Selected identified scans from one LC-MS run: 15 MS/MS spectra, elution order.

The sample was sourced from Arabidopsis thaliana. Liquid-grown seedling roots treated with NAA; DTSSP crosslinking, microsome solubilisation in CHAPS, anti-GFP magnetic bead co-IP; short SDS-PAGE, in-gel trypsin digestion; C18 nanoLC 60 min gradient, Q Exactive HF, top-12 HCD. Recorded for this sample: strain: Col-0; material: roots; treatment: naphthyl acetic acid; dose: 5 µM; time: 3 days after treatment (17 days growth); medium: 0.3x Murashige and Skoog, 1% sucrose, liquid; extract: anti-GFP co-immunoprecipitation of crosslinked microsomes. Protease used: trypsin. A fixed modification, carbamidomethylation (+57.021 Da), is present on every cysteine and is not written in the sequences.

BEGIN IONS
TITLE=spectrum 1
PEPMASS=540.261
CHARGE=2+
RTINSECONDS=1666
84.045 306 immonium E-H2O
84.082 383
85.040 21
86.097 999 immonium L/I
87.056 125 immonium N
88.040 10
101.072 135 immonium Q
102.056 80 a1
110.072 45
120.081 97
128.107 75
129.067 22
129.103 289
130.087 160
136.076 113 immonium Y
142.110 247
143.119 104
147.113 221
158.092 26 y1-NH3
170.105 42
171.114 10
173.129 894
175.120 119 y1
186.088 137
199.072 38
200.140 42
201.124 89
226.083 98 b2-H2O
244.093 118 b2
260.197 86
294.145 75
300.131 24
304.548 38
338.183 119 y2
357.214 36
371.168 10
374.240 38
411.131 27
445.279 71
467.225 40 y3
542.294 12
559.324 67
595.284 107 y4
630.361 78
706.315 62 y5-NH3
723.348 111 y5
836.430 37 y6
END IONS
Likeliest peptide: ENIQQEYR - firm, 99%
Cleavages seen: 6 of 7
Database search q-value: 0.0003
Source protein: Syntaxin-132 (SYP132, Q8VZU2)
Species: Arabidopsis thaliana

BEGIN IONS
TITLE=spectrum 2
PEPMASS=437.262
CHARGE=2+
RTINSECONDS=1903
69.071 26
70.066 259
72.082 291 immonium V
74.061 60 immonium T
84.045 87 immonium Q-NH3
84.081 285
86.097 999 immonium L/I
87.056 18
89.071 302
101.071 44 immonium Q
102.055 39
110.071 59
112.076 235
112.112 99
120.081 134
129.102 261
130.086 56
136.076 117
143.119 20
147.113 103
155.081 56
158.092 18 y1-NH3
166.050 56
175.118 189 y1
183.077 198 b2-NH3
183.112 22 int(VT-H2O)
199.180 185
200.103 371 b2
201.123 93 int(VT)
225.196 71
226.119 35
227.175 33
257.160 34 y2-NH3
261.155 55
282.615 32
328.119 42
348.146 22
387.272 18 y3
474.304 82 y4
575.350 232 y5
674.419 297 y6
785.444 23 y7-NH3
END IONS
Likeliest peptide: AQVTSLVR - firm, 99%
Cleavages seen: 5 of 7
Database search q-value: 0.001
Source protein: Phospholipid-transporting ATPase 3 (ALA3, Q9XIE6)
Species: Arabidopsis thaliana

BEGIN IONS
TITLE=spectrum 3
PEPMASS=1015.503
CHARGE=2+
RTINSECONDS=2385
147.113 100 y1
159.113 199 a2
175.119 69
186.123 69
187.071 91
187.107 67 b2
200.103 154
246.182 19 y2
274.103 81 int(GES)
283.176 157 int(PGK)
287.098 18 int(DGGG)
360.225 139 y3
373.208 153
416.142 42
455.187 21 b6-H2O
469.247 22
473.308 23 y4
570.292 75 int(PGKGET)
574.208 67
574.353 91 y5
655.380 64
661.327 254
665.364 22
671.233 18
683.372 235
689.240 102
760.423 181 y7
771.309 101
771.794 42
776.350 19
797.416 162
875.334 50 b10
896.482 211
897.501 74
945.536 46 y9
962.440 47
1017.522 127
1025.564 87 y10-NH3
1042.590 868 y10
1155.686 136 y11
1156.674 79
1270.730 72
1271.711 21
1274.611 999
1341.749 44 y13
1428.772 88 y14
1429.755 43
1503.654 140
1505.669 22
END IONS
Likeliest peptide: SVDGGGESADLPGKGETINVK - firm, 99%
Cleavages seen: 12 of 20
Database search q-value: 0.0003
Source protein: Ras-related protein RABA1a (RABA1A, P28185)
Species: Arabidopsis thaliana

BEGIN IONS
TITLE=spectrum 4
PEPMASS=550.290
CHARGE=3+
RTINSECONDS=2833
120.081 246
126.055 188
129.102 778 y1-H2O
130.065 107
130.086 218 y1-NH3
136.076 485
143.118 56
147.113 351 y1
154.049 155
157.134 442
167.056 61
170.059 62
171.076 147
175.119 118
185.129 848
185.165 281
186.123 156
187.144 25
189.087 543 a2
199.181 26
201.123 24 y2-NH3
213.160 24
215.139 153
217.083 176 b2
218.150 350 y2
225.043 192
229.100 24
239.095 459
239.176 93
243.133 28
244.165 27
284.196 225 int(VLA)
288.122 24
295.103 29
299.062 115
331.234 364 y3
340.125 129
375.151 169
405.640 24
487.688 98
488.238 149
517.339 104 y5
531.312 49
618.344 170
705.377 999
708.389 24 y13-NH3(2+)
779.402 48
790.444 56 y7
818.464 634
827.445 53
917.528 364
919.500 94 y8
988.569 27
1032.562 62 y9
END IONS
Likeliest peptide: SEQSGKLECLSVLAK - firm, 99%
Cleavages seen: 8 of 14
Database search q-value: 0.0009

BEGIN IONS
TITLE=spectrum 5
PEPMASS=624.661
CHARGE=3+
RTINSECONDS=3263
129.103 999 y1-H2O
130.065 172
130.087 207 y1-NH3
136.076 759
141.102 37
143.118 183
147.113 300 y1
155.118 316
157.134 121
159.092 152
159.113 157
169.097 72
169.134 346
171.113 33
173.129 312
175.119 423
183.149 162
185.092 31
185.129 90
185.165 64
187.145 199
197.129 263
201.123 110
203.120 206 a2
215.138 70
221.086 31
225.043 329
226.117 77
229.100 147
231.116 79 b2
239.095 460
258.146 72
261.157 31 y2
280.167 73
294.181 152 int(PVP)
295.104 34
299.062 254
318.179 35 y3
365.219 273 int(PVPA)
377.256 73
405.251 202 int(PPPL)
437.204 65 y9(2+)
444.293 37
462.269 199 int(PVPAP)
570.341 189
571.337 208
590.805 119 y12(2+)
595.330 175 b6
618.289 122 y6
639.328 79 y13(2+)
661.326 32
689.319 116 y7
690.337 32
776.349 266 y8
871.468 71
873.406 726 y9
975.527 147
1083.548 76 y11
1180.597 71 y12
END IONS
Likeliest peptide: VMPVPAPPPLPSAGNEGNK - firm, 99%
Cleavages seen: 11 of 18
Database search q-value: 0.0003
Source protein: Protein YIP4b (YIP4B, Q93VH1)
Species: Arabidopsis thaliana

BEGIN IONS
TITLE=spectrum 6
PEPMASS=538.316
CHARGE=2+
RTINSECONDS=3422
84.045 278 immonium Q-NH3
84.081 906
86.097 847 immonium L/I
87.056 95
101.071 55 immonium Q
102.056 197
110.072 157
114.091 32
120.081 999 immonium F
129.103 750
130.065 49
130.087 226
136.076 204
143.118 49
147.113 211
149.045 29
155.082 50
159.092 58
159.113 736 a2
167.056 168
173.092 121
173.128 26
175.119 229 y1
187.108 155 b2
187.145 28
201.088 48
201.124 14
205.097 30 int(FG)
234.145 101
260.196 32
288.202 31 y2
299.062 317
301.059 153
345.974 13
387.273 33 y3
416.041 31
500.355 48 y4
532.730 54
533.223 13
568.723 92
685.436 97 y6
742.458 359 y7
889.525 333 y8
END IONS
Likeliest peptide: SVFGGQLVLR - firm, 99%
Cleavages seen: 7 of 9
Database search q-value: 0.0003

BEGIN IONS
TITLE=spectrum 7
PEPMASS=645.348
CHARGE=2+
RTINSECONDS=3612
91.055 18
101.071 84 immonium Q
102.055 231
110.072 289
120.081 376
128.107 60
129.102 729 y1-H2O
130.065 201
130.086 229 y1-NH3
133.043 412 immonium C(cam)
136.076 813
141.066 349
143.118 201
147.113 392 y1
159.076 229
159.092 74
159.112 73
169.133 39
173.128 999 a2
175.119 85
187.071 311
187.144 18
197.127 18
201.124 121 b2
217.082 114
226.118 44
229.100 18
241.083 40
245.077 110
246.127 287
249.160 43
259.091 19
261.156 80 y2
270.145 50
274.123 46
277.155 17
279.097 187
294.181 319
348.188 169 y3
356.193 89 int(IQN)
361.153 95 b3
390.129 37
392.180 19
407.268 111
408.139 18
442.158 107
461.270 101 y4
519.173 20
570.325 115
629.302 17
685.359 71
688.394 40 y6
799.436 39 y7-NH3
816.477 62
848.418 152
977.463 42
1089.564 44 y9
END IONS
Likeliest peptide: SICIQNLLSNK - firm, 99%
Cleavages seen: 7 of 10
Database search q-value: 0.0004

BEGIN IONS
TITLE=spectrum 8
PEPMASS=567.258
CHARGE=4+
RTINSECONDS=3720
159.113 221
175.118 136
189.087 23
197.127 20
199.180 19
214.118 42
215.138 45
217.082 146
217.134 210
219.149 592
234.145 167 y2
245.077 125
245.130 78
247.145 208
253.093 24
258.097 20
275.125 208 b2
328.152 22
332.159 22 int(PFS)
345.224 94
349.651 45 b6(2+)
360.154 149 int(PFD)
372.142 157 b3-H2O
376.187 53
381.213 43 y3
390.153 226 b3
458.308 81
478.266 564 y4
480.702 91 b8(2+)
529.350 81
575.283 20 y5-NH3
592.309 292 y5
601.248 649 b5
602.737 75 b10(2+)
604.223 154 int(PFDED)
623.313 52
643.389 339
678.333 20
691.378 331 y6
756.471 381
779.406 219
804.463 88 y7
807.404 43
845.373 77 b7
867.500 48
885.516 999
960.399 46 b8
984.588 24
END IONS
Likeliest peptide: HHDPNPFDEDEEIVNPFSK - firm, 99%
Cleavages seen: 13 of 18
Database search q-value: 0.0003

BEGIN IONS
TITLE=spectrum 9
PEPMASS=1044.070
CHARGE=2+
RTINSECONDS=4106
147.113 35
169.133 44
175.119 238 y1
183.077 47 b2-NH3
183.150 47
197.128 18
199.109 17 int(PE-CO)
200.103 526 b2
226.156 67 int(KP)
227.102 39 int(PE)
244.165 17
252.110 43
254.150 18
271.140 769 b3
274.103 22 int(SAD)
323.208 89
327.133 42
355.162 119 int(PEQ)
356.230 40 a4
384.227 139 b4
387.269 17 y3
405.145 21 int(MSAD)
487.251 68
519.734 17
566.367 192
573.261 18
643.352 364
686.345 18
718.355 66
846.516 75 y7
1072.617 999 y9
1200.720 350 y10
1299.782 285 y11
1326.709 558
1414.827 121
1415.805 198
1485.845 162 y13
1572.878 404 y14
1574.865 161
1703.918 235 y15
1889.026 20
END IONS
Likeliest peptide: AQALMSADVKPEQFAILVR - firm, 99%
Cleavages seen: 11 of 18
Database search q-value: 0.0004

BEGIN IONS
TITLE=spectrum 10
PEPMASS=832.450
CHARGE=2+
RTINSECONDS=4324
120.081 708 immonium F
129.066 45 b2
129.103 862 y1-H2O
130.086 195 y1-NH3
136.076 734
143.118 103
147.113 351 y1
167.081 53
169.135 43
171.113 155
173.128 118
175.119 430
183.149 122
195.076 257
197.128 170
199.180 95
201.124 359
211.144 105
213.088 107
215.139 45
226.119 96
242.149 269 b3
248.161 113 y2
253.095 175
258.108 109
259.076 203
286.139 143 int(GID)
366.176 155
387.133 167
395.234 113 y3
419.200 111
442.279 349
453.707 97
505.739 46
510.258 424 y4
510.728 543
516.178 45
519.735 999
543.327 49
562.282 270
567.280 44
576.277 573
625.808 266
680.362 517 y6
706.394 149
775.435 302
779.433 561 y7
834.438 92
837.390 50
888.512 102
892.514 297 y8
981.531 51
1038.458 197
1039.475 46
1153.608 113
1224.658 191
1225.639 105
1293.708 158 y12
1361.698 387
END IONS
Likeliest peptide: AGLESSNLIVGIDFTK - firm, 99%
Cleavages seen: 10 of 15
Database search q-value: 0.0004

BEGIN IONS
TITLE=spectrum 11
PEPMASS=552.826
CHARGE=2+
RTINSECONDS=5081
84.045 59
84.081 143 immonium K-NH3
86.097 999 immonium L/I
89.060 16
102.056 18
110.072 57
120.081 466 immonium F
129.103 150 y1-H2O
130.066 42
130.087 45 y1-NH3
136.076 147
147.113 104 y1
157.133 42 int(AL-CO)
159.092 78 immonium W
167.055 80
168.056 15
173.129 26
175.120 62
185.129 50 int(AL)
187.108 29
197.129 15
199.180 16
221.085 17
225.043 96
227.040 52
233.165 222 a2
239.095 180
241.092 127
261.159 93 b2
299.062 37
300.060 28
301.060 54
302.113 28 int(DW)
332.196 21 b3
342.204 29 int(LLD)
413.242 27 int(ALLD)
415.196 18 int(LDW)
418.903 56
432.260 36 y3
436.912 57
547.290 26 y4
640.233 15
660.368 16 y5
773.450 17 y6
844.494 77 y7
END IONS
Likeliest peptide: IFALLDWVK - firm, 99%
Cleavages seen: 6 of 8
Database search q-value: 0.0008

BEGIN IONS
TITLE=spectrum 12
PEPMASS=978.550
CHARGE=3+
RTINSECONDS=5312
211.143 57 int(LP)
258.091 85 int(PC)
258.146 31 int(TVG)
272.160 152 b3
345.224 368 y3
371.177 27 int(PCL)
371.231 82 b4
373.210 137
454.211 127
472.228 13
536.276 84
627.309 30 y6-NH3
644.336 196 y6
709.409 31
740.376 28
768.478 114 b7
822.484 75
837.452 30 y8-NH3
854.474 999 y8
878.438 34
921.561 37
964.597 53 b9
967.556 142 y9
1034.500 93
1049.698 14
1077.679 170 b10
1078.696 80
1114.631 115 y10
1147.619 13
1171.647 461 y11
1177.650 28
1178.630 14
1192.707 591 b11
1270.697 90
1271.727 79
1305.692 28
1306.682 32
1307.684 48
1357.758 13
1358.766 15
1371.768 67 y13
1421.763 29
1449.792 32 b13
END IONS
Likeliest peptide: SAIVLQRPVLDPCLTVGFLPLPSDGLR - firm, 99%
Cleavages seen: 14 of 26
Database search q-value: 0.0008

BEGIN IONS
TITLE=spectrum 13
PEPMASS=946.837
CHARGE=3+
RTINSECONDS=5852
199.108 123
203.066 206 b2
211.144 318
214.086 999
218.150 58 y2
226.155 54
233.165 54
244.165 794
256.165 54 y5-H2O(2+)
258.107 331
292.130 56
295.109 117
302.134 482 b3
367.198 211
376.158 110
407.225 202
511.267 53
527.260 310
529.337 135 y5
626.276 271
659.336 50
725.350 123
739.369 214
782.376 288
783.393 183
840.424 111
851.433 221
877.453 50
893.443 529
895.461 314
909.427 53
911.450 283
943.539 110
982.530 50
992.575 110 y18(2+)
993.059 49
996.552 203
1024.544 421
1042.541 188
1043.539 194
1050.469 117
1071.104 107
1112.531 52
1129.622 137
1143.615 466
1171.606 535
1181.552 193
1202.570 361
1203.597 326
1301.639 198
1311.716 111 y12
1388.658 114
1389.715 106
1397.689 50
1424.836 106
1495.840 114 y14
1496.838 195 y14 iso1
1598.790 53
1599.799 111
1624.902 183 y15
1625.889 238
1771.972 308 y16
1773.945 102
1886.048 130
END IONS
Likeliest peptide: SDVYSFGVVLFEALCARPALNPTLAK - good, 90%
Cleavages seen: 9 of 25
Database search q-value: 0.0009

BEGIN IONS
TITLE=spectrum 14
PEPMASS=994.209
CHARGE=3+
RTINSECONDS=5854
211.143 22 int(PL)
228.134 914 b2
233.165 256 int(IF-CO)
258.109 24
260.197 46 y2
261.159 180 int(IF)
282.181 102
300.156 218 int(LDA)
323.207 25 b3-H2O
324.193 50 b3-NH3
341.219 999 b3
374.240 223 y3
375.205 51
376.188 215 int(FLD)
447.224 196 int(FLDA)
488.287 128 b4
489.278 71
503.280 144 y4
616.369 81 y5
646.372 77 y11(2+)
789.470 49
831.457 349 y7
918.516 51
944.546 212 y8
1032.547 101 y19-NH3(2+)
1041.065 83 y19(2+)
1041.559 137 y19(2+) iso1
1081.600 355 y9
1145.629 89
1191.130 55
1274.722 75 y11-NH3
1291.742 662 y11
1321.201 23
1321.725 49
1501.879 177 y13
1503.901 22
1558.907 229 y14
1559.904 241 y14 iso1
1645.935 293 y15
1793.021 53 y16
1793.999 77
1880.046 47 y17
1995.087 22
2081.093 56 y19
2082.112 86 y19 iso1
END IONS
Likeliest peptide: NLIFLDALSNSFSGPLPIHLSQLENLK - firm, 99%
Cleavages seen: 17 of 26
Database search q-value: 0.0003

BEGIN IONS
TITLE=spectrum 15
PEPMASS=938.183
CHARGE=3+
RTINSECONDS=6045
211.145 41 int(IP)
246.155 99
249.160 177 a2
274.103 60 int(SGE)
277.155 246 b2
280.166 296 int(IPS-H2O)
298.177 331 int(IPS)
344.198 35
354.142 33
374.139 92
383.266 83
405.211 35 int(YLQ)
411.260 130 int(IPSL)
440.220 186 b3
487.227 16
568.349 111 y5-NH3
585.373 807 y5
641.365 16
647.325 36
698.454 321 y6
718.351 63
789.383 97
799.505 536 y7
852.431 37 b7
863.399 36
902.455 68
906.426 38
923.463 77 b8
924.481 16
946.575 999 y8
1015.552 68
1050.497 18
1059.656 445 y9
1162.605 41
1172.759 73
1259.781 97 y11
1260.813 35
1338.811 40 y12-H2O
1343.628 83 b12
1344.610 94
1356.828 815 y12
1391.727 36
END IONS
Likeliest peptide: YLYLQGNAFSGEIPSLLFTLPSIIR - firm, 99%
Cleavages seen: 12 of 24
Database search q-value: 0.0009